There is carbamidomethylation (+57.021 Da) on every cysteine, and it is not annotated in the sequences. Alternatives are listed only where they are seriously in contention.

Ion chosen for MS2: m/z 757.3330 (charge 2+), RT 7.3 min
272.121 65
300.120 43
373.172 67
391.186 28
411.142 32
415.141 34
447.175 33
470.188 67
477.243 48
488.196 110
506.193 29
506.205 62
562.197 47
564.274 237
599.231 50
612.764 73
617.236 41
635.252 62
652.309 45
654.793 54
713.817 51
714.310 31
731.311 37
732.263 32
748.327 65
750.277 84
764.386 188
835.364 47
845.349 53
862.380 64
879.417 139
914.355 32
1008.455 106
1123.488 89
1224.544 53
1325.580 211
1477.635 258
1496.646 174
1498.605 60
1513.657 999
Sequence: STTTDEDLSSSQSR - near certain
PTMs: none
Chemical formula: C57H96N18O30
Calculated mass: 1512.6540 Da
Bond coverage: 9 of 13
Source protein: DNA mismatch repair protein MSH6 (MSH6, Q03834)
Location: 120-133
Taxon: Saccharomyces cerevisiae
Order not fixed by the main ion series: L8-S9, S11-R14
Peak labels:
272.121 65 b3-H2O
300.120 43 ?
373.172 67 b4-H2O
391.186 28 b4
411.142 32 ?
415.141 34 ?
447.175 33 TTDE internal
470.188 67 ?
477.243 48 y4
488.196 110 b5-H2O
506.193 29 ?
506.205 62 b5
562.197 47 ?
564.274 237 y5
599.231 50 ?
612.764 73 y11++
617.236 41 b6-H2O
635.252 62 b6
652.309 45 ?
654.793 54 ?
713.817 51 y13++
714.310 31 ?
731.311 37 ?
732.263 32 b7-H2O
748.327 65 precursor-H2O++
750.277 84 b7
764.386 188 y7
835.364 47 ?
845.349 53 b8-H2O
862.380 64 y8-NH3
879.417 139 y8
914.355 32 ?
1008.455 106 y9
1123.488 89 y10
1224.544 53 y11
1325.580 211 y12
1477.635 258 ?
1496.646 174 ?
1498.605 60 ?
1513.657 999 precursor

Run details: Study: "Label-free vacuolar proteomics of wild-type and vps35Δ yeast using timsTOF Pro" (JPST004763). Species: Saccharomyces cerevisiae. Experimental condition: strain: BY4741; material: isolated vacuoles; genotype: vps35 deletion; time: stationary phase. Digestion was done with trypsin. MS used: timsTOF Pro.